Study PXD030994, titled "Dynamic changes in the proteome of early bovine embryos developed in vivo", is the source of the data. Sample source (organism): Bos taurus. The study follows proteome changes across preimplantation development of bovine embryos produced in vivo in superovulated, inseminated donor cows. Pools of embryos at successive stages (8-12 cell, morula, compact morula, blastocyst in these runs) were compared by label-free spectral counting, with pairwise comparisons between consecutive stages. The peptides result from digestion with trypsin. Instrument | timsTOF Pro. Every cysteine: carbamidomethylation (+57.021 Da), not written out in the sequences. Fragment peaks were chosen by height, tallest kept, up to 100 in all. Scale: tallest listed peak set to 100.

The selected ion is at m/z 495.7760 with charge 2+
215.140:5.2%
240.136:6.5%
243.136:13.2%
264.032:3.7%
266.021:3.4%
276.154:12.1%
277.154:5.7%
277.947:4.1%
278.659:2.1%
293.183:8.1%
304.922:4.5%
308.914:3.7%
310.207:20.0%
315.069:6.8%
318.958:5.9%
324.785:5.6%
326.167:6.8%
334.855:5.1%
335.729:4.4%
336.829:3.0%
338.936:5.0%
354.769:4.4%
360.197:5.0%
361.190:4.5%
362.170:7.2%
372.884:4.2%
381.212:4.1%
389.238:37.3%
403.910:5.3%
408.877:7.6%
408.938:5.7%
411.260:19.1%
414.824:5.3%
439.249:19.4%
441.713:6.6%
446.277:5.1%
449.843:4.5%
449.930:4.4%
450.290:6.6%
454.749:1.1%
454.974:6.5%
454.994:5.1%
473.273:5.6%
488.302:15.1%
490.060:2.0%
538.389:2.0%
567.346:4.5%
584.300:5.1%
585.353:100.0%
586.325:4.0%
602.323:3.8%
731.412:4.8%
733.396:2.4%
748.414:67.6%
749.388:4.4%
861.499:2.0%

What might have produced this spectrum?
  ELYPVIEK [0.99]

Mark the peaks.
y2 = 276.154, y3 = 389.238, y4 = 488.302, y5 = 585.353, y5^2 = 293.183, y6 = 748.414, y7 = 861.499, b2 = 243.136, b5 = 602.323, y5-H2O = 567.346, y6-NH3 = 731.412, b5-H2O = 584.300, a2 = 215.140, LY internal = 277.154, LYPV internal = 473.273

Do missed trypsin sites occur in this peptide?
No missed sites.

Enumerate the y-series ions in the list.
y2, y3, y4, y5, y6 and y7.

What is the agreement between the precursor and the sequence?
The calculated value is m/z 495.7790, and the resulting error is -6.0 ppm.

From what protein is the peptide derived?
Glutamyl aminopeptidase (ENPEP, Q32LQ0), residues 712 to 719.